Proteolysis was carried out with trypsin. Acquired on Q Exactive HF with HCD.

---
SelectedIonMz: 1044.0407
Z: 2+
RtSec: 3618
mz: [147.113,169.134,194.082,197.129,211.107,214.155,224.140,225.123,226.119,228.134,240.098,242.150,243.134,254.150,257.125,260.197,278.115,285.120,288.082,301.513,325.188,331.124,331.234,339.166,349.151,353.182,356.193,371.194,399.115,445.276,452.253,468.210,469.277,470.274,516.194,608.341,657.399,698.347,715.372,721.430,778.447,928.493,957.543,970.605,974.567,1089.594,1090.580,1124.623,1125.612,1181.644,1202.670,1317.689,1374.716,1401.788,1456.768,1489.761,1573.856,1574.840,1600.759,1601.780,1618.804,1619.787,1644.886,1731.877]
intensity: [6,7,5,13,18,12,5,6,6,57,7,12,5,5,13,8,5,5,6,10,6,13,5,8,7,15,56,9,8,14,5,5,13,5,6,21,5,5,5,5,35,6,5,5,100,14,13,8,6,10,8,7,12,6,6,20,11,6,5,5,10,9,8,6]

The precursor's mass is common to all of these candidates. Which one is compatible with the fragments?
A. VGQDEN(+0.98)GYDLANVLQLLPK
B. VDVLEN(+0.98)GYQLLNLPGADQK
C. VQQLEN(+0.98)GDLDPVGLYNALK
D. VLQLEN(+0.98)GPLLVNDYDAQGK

C
Matching the b and y ions to the spectrum gives 1 for A, 1 for B, 17 for C and 1 for D.

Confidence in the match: 0.98
Annotated peaks: 147.113 [y1]; 169.134 [PV-CO internal]; 197.129 [PV internal]; 211.107 [b2-NH3]; 214.155 [QL-CO internal]; 225.123 [LE-H2O internal]; 228.134 [b2]; 242.150 [QL internal]; 243.134 [LE internal]; 254.150 [PVG internal]; 257.125 [QQ internal]; 260.197 [y2]; 278.115 [YN internal]; 288.082 [N(+0.98)GD internal]; 331.234 [y3]; 339.166 [b3-NH3]; 349.151 [YNA internal]; 353.182 [QLE-H2O internal]; 356.193 [b3]; 371.194 [QLE internal]; 445.276 [y4]; 452.253 [b4-NH3]; 469.277 [b4]; 608.341 [y5]; 721.430 [y6]; 778.447 [y7]; 957.543 [y9-NH3]; 974.567 [y9]; 1089.594 [y10]; 1202.670 [y11]; 1374.716 [y13]; 1489.761 [y14]; 1601.780 [y15-NH3]; 1618.804 [y15]; 1731.877 [y16]